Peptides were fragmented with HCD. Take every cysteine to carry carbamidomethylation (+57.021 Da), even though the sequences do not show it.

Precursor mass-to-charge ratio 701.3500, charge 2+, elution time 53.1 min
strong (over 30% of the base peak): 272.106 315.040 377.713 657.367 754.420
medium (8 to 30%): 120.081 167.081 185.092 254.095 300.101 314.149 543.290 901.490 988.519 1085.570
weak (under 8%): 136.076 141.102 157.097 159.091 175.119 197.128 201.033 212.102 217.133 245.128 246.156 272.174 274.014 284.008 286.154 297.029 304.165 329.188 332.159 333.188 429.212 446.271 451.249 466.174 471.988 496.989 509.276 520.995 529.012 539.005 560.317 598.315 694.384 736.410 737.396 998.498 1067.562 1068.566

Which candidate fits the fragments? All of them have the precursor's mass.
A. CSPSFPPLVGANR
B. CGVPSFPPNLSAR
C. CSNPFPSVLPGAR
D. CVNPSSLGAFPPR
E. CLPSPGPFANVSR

The answer is B, CGVPSFPPNLSAR.

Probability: 99%
Fragment matches: 120.081 (immonium F) | 157.097 (GV internal) | 167.081 (PS-H2O internal) | 175.119 (y1) | 185.092 (PS internal) | 197.128 (VP internal) | 212.102 (PN internal) | 217.133 (FP-CO internal) | 245.128 (FP internal) | 246.156 (y2) | 314.149 (PSF-H2O internal) | 329.188 (y6++) | 332.159 (PSF internal) | 333.188 (y3) | 377.713 (y7++) | 429.212 (PSFP internal) | 446.271 (y4) | 451.249 (y8++) | 543.290 (y10++) | 560.317 (y5) | 657.367 (y6) | 736.410 (y7-H2O) | 737.396 (y7-NH3) | 754.420 (y7) | 901.490 (y8) | 988.519 (y9) | 1067.562 (y10-H2O) | 1068.566 (y10-H2O M+1) | 1085.570 (y10)